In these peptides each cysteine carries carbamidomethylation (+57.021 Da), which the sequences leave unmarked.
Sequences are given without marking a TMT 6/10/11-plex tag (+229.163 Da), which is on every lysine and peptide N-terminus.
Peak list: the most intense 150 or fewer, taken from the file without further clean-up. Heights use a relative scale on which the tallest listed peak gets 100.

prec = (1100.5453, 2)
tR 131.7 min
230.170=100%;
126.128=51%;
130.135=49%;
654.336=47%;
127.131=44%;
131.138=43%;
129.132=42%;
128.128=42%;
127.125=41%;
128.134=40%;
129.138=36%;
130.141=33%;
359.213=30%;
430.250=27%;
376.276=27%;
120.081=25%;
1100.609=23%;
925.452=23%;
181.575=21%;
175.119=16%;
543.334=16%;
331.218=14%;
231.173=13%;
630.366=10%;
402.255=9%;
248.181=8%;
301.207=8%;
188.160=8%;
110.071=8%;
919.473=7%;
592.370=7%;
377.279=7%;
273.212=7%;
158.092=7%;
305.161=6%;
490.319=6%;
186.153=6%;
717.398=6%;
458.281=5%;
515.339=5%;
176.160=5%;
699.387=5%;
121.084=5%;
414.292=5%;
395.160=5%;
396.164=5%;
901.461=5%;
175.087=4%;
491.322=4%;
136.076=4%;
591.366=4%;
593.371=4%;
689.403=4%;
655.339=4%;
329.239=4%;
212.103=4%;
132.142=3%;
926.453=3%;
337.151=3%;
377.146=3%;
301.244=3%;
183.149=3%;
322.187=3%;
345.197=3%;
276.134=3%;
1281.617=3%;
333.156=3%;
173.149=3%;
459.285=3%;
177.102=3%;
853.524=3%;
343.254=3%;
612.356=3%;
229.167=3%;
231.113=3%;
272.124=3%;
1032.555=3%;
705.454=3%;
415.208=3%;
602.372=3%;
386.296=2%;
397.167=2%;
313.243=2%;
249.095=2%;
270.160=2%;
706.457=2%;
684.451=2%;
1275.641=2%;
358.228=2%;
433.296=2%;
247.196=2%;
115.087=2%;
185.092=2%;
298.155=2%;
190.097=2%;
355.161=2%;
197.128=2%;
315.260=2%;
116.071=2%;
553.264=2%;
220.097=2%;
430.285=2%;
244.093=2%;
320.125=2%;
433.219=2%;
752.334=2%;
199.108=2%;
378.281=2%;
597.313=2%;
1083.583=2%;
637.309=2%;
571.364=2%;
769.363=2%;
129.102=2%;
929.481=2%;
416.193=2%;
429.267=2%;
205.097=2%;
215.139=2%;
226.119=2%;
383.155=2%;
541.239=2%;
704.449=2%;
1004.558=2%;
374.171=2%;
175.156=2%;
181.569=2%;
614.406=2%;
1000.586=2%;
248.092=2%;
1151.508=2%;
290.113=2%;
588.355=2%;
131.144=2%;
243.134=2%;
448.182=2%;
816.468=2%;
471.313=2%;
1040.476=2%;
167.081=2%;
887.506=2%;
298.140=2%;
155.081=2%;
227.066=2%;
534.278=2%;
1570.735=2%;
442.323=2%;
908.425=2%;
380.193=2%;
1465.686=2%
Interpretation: EALSSW[Oxidation]LQDGVDGFQFR 90%
Modified residues: oxidation on W6; Calculated monoisotopic mass: 2199.0799 Da; Explained intensity: 73%; Backbone bonds with an ion: 14 of 16; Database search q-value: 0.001; Protein's organism: Mus musculus; Neutral mass: 2199.076 Da; Order not fixed by the main ion series: G10-V11, F14-Q15
Annotation: 230.17 cleaved tag | 126.13 reporter ion | 130.14 reporter ion | 654.34 y5 | 127.13 reporter ion | 131.14 reporter ion | 129.13 reporter ion | 128.13 reporter ion | 127.13 reporter ion | 128.13 reporter ion | 129.14 reporter ion | 130.14 reporter ion | 359.21 b1 | 430.25 b2 | 120.08 imm. F | 925.45 y8 | 175.12 y1 | 543.33 b3 | 331.22 a1 | 231.17 cleaved tag 13C | 630.37 b4 | 402.26 a2 | 919.47 b6 | 158.09 y1-NH3 | 305.16 y2-NH3 | 717.40 b5 | 515.34 a3 | 699.39 b5-H2O | 121.08 imm. F 13C | 901.46 b6-H2O | 689.40 a5 | 655.34 y5 13C | 132.14 reporter ion 13C | 926.45 y8 13C | 377.15 SSW[Oxidation] internal | 322.19 y2 | 276.13 FQ internal | 1281.62 y11 | 333.16 GFQ internal | 177.10 GF-CO internal | 612.36 b4-H2O | 272.12 DGV internal | 1032.56 b7 | 602.37 a4 | 1275.64 b9 | 244.09 QD internal | 320.13 DGF internal | 433.22 y3-NH3 | 752.33 y6-NH3 | 597.31 y4 | 637.31 y5-NH3 | 769.36 y6 | 205.10 GF internal | 1004.56 a7 | 1151.51 y10-NH3 | 290.11 SW[Oxidation] internal | 131.14 reporter ion | 448.18 DGFQ internal | 1040.48 y9 | 1570.74 y13 | 908.43 y8-NH3 | 1465.69 y12-H2O

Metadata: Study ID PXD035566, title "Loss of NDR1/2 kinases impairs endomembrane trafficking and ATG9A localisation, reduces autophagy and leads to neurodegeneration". Sampled organism(s): Mus musculus. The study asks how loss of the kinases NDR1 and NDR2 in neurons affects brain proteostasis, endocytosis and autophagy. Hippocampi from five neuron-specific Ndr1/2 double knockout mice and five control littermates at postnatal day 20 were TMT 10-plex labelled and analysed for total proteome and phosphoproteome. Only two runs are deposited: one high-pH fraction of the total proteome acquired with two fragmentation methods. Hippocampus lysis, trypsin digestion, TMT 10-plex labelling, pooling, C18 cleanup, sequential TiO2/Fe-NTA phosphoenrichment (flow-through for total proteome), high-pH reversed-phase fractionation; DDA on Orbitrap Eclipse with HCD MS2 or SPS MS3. The sample: strain: C57BL/6J background; material: hippocampus; time: postnatal day 20; extract: total proteome (phospho-enrichment flow-through), high-pH reversed-phase fraction; tmt mix: 5 control and 5 Ndr1/2 double knockout hippocampi; fraction: high-pH fraction 4. Proteins were proteolysed with trypsin. Mass spectrometer Orbitrap Eclipse, fragmentation HCD.